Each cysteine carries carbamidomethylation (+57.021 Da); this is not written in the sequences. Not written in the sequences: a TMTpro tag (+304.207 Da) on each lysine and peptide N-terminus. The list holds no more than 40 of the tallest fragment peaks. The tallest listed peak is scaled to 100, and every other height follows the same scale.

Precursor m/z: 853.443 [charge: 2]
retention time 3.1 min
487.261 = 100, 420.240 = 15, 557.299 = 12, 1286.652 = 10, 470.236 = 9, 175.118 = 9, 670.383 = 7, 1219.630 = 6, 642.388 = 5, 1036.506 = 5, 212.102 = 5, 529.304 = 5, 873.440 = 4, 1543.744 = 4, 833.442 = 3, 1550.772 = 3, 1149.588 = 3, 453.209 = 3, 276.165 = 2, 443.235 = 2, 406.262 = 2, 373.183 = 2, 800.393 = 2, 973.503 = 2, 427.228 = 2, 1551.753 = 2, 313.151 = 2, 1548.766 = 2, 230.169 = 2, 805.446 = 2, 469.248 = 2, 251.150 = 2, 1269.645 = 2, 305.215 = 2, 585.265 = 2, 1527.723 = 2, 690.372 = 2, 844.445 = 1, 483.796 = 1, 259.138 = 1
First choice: DHLYGTLDPNTR, high, 99%
Modifications: only the fixed ones; Monoisotopic mass: 1704.8756 Da; Intensity explained: 88%; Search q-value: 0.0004; From protein: Cytoplasmic dynein 1 heavy chain 1 (DYNC1H1, Q14204); Protein's organism: Homo sapiens; Order not fixed by the main ion series: G5-D8, P9-N10
Assignments: 175.118: y1 +R; 276.165: y2 +T; 487.261: y4 +PN; 873.440: y8; 1036.506: y9 +Y; 1149.588: y10 +L; 1286.652: y11 +H; 420.240: b1 +D; 557.299: b2 +H; 670.383: b3 +L; 833.442: b4 +Y; 1219.630: b8; 259.138: y2-NH3; 373.183: y3-NH3; 469.248: y4-H2O; 470.236: y4-NH3; 585.265: y5-NH3; 973.503: b6-H2O; 529.304: a2; 642.388: a3; 805.446: a4; 844.445: p-H2O++; 212.102: int(PN); 251.150: int(HL); 313.151: int(PNT); 305.215: whole tag

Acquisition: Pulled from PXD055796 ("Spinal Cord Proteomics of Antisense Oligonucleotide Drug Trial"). Sample: Homo sapiens. Conditions of this sample: run type: fraction series; material: spinal cord tissue; extract: high-pH reversed-phase peptide fraction; fraction: 62. Protease used: trypsin. The instrument was Orbitrap Astral, and the fragmentation method was HCD.